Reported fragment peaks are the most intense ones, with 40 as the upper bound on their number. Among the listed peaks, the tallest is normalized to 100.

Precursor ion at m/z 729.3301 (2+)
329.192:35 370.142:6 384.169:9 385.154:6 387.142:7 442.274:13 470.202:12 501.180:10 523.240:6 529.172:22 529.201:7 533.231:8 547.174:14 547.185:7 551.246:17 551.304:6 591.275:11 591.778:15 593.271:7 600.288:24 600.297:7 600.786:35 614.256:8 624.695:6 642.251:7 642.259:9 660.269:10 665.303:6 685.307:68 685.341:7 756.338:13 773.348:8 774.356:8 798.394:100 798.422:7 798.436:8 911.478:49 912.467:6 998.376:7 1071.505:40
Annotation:
y3 +GPR 329.192
y4 +L 442.274
y5 +Y(ph) 685.307
y6 +L 798.394
y7 +I 911.478
y8 +C(cam) 1071.505
y9(2+) +Q 600.288
b4 547.185
b5 +I 660.269
b6 +L 773.348
y9-NH3(2+) 591.778
b4-H2O 529.172
b5-H2O 642.259
b6-NH3 756.338
b7-H2O 998.376
y9(2+) isotope 600.786
Call: EEQC(cam)ILY(ph)LGPR, 99%
Modified residues: carbamidomethylation on C4 and phosphorylation on Y7
Chemical formula: C60H97N16O22PS
Calculated mass: 1456.6422 Da
Mass error: +2.4 ppm
Matched intensity: 70%
Protein match: Peptidyl-prolyl cis-trans isomerase FKBP5 (FKBP5, Q13451)
Location: 212-222
Stretches of unproven order: G9-R11

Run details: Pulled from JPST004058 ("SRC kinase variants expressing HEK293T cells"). Source species: Homo sapiens. The sample: strain: HEK293T; material: cell lysate; extract: TiO2 phosphopeptide enrichment. For digestion, trypsin was used.